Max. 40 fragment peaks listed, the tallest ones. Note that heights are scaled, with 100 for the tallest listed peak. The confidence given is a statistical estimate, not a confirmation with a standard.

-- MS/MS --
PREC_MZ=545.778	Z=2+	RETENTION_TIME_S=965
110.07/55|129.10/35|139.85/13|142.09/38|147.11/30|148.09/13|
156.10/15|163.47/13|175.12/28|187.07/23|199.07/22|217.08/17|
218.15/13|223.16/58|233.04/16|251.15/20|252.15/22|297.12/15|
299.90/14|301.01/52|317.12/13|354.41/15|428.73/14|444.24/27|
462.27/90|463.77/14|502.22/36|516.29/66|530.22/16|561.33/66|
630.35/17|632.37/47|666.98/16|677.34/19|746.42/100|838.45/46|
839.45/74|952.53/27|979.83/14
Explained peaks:
* 175.12 = y1 +R
* 462.27 = y3 +SK[Lactyl]
* 561.33 = y4 +V
* 632.37 = y5 +A
* 746.42 = y6 +N
* 217.08 = b2 +DT
* 530.22 = b5 +QNA
* 428.73 = y7-H2O^2
* 199.07 = b2-H2O
* 502.22 = a5
Possible sequences: {"DTQNAVSK[Lactyl]R": 0.90}
Formula: C43H75N15O18
Monoisotopic mass: 1089.5415 Da
Bond coverage: 6 of 8
Protein: Luciferin 4-monooxygenase (LOC113208062, A0A6J1SHL7)
Residues: 319-327

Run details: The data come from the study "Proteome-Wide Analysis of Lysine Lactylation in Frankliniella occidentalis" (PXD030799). Derived from Frankliniella sp. BIOUG14947-G11. Experimental condition: material: whole insect; extract: anti-lactyllysine immunoaffinity enrichment. The enzyme used for digestion was trypsin. Measured on Q Exactive HF (HCD).